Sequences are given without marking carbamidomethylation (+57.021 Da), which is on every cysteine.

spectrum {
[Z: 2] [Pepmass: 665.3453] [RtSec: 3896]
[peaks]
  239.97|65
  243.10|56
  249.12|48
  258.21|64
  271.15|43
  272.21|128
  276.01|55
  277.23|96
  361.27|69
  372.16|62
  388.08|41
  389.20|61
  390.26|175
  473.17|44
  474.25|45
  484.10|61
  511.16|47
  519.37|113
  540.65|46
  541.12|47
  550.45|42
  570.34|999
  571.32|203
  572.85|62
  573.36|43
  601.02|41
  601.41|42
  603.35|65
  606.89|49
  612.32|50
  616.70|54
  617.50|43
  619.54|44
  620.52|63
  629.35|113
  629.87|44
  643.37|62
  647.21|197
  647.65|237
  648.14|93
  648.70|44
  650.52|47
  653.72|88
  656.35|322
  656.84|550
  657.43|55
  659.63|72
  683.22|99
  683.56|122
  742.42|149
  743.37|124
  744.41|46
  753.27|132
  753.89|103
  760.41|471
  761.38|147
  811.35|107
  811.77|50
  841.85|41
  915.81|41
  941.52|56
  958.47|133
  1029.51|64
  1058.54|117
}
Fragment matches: 272.21 y2 +PR; 473.17 y4 +SN; 570.34 y5 +P; 683.56 y6 +L; 811.35 y7 +Q; 958.47 y8 +F; 1029.51 y9 +A; 629.87 y11^2+ +TQ; 372.16 b4; 519.37 b5 +F; 647.21 b6 +Q; 760.41 b7 +L; 1058.54 b10 +PSN; 941.52 y8-17; 629.35 b6-18; 742.42 b7-18; 656.84 prec-18^2+; 571.32 y5 isotope; 761.38 b7 isotope
Proposed peptide: ATQAFQLPSNPR
Reliability: 99%
Alternatives: none found
Modifications: none
Mass error: -5.7 ppm
Species: Prymnesium parvum
Neutral mass: 1328.676 Da
Stretches of unproven order: T2-Q3, S9-N10, P11-R12

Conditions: This sample is of Prymnesium parvum origin. Experimental condition: strain: 12B1; material: lyophilized cell pellet; extract: tryptic peptides (urea/SDS lysate). Digestion was done with trypsin. Fragment spectra were generated by CID and measured on Orbitrap Fusion. Expect fragment mass errors of up to 0.5 m/z.